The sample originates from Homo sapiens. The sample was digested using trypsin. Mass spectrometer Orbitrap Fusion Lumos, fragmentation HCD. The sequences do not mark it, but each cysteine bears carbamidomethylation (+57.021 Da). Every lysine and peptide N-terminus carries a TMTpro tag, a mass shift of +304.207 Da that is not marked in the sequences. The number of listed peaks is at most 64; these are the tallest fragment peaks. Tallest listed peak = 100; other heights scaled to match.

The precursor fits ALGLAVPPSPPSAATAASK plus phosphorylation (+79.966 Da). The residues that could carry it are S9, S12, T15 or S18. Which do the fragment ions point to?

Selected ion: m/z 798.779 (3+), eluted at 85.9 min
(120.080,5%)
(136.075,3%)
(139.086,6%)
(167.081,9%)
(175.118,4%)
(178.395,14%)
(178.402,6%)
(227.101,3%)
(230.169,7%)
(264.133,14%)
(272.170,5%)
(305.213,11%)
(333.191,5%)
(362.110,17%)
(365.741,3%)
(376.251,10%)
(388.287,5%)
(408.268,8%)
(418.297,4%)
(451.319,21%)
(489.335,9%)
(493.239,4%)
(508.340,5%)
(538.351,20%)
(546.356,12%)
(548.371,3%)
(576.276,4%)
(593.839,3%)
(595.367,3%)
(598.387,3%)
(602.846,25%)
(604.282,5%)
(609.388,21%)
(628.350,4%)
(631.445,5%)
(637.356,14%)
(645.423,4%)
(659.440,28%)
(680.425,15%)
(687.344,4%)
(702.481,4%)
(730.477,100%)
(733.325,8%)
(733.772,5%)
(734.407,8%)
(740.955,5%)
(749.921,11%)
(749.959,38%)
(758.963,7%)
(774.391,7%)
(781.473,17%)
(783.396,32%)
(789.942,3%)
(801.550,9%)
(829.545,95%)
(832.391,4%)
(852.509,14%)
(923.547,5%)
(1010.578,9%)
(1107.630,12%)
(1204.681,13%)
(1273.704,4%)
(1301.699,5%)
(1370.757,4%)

The site is S9, and the peptide is written ALGLAVPPS(ph)PPSAATAASK. Ion(s) y10²⁺ at 602.846, y9 at 1107.630 and y10 at 1204.681: match for S9, no match for S12. The observation of y10²⁺ at 602.846, y5 at 781.473 and y6 at 852.509 is consistent with S9 and inconsistent with T15. S9 fits y2 at 538.351, y10²⁺ at 602.846 and y3 at 609.388; the alternative, S18, fails to.

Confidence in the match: very high
Fragment assignments:
* 451.32 = y1
* 538.35 = y2
* 609.39 = y3
* 680.43 = y4
* 781.47 = y5
* 852.51 = y6
* 923.55 = y7
* 1010.58 = y8
* 1107.63 = y9
* 1204.68 = y10
* 602.85 = y10²⁺
* 783.40 = y13²⁺
* 376.25 = b1
* 489.34 = b2
* 546.36 = b3
* 659.44 = b4
* 730.48 = b5
* 829.55 = b6
* 593.84 = y10-H2O²⁺
* 1273.70 = y11-H3PO4
* 637.36 = y11-H3PO4²⁺
* 1370.76 = y12-H3PO4
* 734.41 = y13-H3PO4²⁺
* 774.39 = y13-H2O²⁺
* 631.45 = a4
* 702.48 = a5
* 801.55 = a6
* 362.11 = int(PPS(ph))
* 305.21 = intact tag